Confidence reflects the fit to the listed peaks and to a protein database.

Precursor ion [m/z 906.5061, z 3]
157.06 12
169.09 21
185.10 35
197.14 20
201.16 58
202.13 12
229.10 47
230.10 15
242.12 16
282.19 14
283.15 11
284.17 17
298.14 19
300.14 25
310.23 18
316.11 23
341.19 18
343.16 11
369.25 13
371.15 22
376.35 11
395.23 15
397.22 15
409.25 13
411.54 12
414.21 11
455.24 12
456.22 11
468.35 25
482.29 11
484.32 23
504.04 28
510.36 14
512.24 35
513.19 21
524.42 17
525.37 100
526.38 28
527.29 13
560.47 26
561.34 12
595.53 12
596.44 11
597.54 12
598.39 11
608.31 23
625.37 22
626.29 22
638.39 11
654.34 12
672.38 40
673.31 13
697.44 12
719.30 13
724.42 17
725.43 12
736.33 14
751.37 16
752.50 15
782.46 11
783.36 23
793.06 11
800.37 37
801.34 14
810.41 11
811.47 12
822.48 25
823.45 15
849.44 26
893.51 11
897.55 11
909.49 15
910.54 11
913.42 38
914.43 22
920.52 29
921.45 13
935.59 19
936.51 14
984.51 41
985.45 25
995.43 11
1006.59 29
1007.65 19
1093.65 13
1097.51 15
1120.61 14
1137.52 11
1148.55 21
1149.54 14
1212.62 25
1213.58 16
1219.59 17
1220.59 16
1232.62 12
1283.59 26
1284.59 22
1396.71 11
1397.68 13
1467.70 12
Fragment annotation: y2 (341.19), y4 (525.37), y5 (672.38), y6 (800.37), y7 (913.42), y8 (984.51), y9 (1097.51), y10 (1212.62), y11 (1283.59), y12 (1396.71), y13 (1467.70), b2 (229.10), b3 (316.11), b5 (512.24), b6 (625.37), b7 (724.42), y5-18 (654.34), y6-17 (783.36), b3-18 (298.14), b11-17 (1120.61), a2 (201.16), y4+i (526.38), y5+i (673.31), y6+i (801.34), y7+i (914.43), y8+i (985.45), y10+i (1213.58), y11+i (1284.59)
Peptide call: DLSPVIVTQLALAIADLALQM(+15.99)PSWK(+8.01) [near certain, 99%]
Modifications: oxidation on M21 and a heavy SILAC label on K25
Molecular formula: C118[13C]6H205N27[15N]2O36S
Precursor mass error: -0.0 ppm
Bond coverage: 16 of 24
Species: Homo sapiens
Observed mass: 2716.496 Da
Residues the ladder does not order: D1-L2, P4-V5, T8-L12, P22-S23, W24-K25

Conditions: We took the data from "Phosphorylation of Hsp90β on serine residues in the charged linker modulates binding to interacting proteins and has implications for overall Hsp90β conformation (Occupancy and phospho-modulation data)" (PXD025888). Sample: Homo sapiens. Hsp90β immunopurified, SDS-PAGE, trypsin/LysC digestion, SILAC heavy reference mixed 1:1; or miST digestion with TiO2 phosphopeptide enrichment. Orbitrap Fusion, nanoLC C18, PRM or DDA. Instrument used: Orbitrap Fusion. Fragment m/z values are accurate only to about 0.5.